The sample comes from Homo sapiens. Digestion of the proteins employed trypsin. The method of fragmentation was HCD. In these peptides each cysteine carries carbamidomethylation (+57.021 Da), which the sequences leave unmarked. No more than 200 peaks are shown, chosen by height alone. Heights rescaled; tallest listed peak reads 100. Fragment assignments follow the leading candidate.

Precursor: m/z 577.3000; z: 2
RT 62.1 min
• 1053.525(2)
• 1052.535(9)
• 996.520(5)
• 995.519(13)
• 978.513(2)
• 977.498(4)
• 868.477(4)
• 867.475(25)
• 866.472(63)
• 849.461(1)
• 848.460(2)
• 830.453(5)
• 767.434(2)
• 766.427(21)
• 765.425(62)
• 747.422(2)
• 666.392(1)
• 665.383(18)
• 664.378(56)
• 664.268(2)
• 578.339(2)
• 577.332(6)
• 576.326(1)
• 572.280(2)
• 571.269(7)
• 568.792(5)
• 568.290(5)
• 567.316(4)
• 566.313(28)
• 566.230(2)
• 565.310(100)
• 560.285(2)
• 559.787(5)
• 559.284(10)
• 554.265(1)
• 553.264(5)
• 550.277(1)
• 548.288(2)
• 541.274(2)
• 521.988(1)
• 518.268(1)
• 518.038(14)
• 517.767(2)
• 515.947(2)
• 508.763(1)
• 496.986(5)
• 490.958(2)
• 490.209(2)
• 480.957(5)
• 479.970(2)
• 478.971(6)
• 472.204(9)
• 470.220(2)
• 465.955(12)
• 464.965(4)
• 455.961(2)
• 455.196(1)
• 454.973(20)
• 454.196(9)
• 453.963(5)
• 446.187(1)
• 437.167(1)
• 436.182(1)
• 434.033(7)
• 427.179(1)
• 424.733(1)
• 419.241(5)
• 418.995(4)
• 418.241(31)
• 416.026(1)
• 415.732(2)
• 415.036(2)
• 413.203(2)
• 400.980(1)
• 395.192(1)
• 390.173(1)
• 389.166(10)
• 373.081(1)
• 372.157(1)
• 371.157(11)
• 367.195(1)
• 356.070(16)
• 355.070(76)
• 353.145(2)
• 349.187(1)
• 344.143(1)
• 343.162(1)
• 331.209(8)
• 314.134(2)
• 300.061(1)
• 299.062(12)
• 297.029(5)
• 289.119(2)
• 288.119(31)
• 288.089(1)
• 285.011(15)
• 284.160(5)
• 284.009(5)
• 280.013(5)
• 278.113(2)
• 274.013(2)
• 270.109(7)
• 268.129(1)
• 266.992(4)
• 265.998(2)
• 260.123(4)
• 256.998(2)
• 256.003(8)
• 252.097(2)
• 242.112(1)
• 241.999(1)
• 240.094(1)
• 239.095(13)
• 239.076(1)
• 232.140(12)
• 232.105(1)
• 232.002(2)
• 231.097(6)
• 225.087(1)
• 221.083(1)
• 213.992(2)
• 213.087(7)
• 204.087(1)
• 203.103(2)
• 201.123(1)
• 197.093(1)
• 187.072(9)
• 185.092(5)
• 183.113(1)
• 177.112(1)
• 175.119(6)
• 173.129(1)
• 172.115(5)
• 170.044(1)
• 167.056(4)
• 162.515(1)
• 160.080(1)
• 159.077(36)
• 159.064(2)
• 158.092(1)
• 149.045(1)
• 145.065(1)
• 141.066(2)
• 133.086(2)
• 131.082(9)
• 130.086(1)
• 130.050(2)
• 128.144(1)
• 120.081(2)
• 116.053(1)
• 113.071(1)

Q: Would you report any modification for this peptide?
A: No, none.

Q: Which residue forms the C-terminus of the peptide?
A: Arginine (R)

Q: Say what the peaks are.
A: 120.08 immonium F | 131.08 a2 | 141.07 b2-H2O | 158.09 y1-NH3 | 159.08 b2 | 160.08 b2 iso1 | 173.13 int. TV-CO | 175.12 y1 | 183.11 int. TV-H2O | 185.09 int. TT-H2O | 187.07 int. GE | 201.12 int. TV | 203.10 int. TT | 213.09 int. ET-H2O | 231.10 int. ET | 232.14 y2 | 260.12 a3 | 270.11 b3-H2O | 288.12 b3 | 289.12 b3 iso1 | 331.21 y3 | 371.16 b4-H2O | 372.16 b4-H2O iso1 | 389.17 b4 | 390.17 b4 iso1 | 418.24 y4 | 419.24 y4 iso1 | 424.73 y8-H2O++ | 472.20 b5-H2O | 490.21 b5 | 517.77 y10-H2O++ | 518.27 y10-H2O++ iso1 | 548.29 y5-NH3 | 565.31 y5 | 566.31 y5 iso1 | 567.32 y5 iso2 | 568.29 parent-H2O++ | 568.79 parent-H2O++ iso1 | 571.27 b6-H2O | 664.38 y6 | 665.38 y6 iso1 | 666.39 y6 iso2 | 765.43 y7 | 766.43 y7 iso1 | 767.43 y7 iso2 | 848.46 y8-H2O | 849.46 y8-H2O iso1 | 866.47 y8 | 867.48 y8 iso1 | 868.48 y8 iso2 | 977.50 y9-H2O | 995.52 y9 | 996.52 y9 iso1 | 1052.54 y10

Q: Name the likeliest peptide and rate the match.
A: TGETTVFSVGR (0.99)

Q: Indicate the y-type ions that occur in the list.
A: y1, y2, y3, y4, y5, y6, y7, y8, y9 and y10.

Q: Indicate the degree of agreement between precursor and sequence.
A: +6.9 ppm, based on a calculated m/z of 577.2960.

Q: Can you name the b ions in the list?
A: b2, b3, b4 and b5.

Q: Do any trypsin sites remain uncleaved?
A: Zero.